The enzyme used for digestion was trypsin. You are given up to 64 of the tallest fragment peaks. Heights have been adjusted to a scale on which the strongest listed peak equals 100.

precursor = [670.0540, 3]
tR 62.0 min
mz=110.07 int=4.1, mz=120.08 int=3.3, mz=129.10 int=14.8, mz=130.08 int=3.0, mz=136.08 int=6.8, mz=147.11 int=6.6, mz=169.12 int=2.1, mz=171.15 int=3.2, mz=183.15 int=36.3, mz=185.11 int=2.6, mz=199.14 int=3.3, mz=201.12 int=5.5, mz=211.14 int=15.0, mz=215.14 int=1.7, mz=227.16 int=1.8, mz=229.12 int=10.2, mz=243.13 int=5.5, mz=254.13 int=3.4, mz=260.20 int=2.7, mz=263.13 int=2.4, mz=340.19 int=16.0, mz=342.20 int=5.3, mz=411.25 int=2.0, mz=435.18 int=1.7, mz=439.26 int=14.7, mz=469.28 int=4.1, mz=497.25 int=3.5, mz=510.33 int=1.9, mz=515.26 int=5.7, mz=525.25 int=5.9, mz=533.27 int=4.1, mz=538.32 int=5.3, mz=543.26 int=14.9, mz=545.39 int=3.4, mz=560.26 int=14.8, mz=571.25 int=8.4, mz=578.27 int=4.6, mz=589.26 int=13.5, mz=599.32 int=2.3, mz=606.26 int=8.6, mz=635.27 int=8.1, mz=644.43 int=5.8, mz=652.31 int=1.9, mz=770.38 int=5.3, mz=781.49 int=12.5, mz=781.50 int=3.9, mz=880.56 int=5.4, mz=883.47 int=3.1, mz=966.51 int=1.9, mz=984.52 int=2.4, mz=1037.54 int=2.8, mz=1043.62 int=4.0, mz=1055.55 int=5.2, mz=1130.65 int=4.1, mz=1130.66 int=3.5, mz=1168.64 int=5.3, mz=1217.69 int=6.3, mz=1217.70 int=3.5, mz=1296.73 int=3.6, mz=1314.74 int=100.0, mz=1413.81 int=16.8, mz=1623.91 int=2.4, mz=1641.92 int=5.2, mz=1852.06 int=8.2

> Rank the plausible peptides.
GVPIEVVPSSYVHVLTALK
Certainty: 0.99
Alternative assignments: none

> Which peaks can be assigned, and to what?
  110.07 immonium H
  129.10 a2
  130.08 y1-NH3
  136.08 immonium Y
  147.11 y1
  199.14 VV internal
  201.12 EV-CO internal
  215.14 LT internal
  229.12 EV internal
  243.13 IE internal
  260.20 y2
  340.19 PIE internal
  342.20 IEV internal
  538.32 PIEVV internal
  644.43 y6
  781.49 y7
  880.56 y8
  1043.62 y9
  1130.65 y10
  1217.69 y11
  1296.73 y12-H2O
  1314.74 y12
  1413.81 y13
  1623.91 y15-H2O
  1641.92 y15
  1852.06 y17

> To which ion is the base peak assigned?
The annotation at m/z 1314.74 is y12, which stands for the last 12 residues (PSSYVHVLTALK), charge 1+.